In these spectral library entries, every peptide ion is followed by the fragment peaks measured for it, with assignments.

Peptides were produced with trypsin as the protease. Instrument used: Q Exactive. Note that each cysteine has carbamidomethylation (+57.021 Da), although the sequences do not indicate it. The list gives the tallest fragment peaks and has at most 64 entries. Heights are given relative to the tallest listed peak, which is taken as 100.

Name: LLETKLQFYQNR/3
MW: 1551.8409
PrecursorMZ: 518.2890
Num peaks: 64
110.072 10
119.050 2
120.082 16 Imm-F
129.066 4
129.094 3
129.103 46
130.050 2
130.087 3
136.076 55 Imm-Y
141.104 2
143.118 7
147.114 6
149.045 7
153.066 2
157.134 2
159.092 2
167.056 28
173.129 7
175.119 17 y1
187.145 7
197.129 3
198.087 3
199.181 28 a2
201.124 8
215.140 6
219.117 2
223.065 7
225.044 2
227.176 8 b2
230.150 4
232.140 2
233.166 3
239.095 11
242.150 2
243.132 2
249.161 14
265.120 2
277.155 3
281.052 7
289.162 2 y2
299.062 100
344.977 17
359.031 16
361.247 2
400.228 2
415.038 16
454.270 3
548.798 3 y8^2
580.286 3 y4
582.310 2
599.328 3 y9^2
610.362 2
646.343 4
654.840 8 y10-18^2
663.844 2 y10^2
712.365 2
727.351 12 y5
758.475 2
759.485 3
761.396 3
855.410 10 y6
954.799 2
968.495 10 y7
1544.226 2
Match probability: 99%